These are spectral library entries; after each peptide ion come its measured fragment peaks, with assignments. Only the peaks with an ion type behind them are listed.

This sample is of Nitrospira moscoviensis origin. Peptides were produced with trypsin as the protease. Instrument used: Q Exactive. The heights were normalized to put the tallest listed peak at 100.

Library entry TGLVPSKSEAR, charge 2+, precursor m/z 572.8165
* m/z = 86.097; height = 65.1; id = imm(L/I)
* m/z = 159.076; height = 11.4; id = b2
* m/z = 175.119; height = 9.0; id = y1
* m/z = 246.155; height = 10.6; id = y2
* m/z = 272.159; height = 79.1; id = b3
* m/z = 387.707; height = 37.8; id = y7^2+
* m/z = 437.241; height = 11.4; id = y8^2+
* m/z = 462.229; height = 8.7; id = y4
* m/z = 677.350; height = 13.0; id = y6
* m/z = 774.406; height = 100.0; id = y7
Est. probability: 99%

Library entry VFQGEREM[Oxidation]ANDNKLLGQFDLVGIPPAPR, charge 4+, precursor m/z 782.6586
* m/z = 219.150; height = 15.7; id = a2
* m/z = 247.145; height = 10.3; id = b2
* m/z = 255.146; height = 6.0; id = y2-NH3
* m/z = 266.151; height = 5.3; id = internal-PPA
* m/z = 269.162; height = 22.9; id = y5^2+
* m/z = 270.185; height = 3.0; id = internal-LVG
* m/z = 272.172; height = 5.0; id = y2
* m/z = 343.206; height = 2.9; id = y3
* m/z = 375.204; height = 4.0; id = b3
* m/z = 440.264; height = 16.1; id = y4
* m/z = 520.290; height = 9.9; id = y5-NH3
* m/z = 537.316; height = 100.0; id = y5
* m/z = 561.269; height = 4.1; id = b5
* m/z = 650.401; height = 5.5; id = y6
* m/z = 707.422; height = 47.4; id = y7
* m/z = 806.498; height = 11.9; id = y8
* m/z = 824.901; height = 2.8; id = b14^2+
* m/z = 825.398; height = 4.0; id = b14^2+ 13C
* m/z = 1105.034; height = 7.7; id = b19^2+
Est. probability: 99%